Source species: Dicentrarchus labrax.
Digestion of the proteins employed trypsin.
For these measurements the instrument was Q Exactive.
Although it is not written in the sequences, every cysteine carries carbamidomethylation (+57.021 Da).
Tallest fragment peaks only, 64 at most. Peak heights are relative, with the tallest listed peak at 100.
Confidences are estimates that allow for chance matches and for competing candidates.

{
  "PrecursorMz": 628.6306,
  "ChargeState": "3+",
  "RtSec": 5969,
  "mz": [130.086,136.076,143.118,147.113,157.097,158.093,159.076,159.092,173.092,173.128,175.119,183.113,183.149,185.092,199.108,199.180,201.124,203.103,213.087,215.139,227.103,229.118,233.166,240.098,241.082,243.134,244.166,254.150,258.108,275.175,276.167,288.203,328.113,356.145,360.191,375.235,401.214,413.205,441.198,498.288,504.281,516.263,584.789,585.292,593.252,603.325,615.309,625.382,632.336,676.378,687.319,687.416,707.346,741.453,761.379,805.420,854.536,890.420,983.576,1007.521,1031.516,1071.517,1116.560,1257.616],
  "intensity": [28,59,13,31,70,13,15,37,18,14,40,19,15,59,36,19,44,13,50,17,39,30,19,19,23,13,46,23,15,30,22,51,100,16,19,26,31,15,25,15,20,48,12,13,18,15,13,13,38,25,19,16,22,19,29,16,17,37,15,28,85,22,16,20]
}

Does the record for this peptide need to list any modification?
No, none to report.

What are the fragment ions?
| m/z | ion |
|---|---|
| 158.09 | y1-NH3 |
| 159.09 | W immonium |
| 175.12 | y1 |
| 185.09 | a2 |
| 213.09 | b2 |
| 328.11 | b3 |
| 356.15 | int. EPE |
| 401.21 | y3 |
| 413.21 | a4 |
| 441.20 | b4 |
| 516.26 | y8 2+ |
| 676.38 | y5 |
| 805.42 | y6 |
| 1031.52 | y8 |
| 1257.62 | y10 |

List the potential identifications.
1) DPDLWPEPEEFKPER [99%]

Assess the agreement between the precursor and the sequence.
Compared with the calculated m/z (628.6319), the error amounts to -2.0 ppm.

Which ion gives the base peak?
m/z 328.113 is labelled b3, which refers to the first 3 residues (DPD), charge 1+.